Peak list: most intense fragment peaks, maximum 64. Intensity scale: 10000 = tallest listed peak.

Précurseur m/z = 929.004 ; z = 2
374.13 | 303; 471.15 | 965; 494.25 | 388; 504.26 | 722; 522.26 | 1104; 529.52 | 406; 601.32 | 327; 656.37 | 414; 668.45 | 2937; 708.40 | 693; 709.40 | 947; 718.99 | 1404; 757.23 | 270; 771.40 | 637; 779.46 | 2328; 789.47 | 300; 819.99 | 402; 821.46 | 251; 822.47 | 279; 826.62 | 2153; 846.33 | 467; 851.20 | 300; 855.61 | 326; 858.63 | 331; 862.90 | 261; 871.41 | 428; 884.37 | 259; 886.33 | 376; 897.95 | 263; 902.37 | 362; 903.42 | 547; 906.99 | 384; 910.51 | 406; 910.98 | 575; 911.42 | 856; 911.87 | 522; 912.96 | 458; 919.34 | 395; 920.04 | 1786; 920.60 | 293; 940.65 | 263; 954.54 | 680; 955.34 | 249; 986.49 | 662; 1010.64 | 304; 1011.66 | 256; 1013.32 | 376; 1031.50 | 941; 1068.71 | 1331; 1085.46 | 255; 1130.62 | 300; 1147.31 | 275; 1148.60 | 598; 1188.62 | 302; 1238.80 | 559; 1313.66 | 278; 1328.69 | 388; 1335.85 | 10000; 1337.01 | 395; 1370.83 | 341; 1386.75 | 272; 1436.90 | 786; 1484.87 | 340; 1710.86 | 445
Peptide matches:
- AEGYTPGLNQPLSGVLLK	0.99
PTMs: none
Explained intensity: 59%
Bonds covered: 9 of 17
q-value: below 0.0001
From protein: Sodium/calcium exchanger membrane region domain-containing protein (AB1Y20_000070, A0AB34K4D0)
Location: 459-476
Neutral mass: 1855.993 Da
Stretches of unproven order: A1-Y4, G7-L8, P11-S13, G14-V15
Peak identities: y13 = 1335.85, y13^2 = 668.45, y8 = 826.62, precursor-H2O^2 = 920.04, y14^2 = 718.99, y10 = 1068.71, b5 = 522.26, b10 = 1031.50, y14 = 1436.90, b5-H2O = 504.26, b8-H2O = 771.40, y12 = 1238.80, b9 = 903.42, b17 = 1710.86, y5 = 529.52, y13 M+1 = 1337.01, b13 = 1328.69, a5 = 494.25, b15 = 1484.87, b6-H2O = 601.32, b8 = 789.47

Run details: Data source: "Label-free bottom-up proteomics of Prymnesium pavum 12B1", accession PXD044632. In terms of species, the sample is from Prymnesium parvum. The sample: strain: 12B1; material: lyophilized cell pellet; extract: tryptic peptides (urea/SDS lysate). Enzyme: trypsin. The instrument was Orbitrap Fusion, and the fragmentation method was CID. MS2 resolution: low (0.5 m/z tolerance).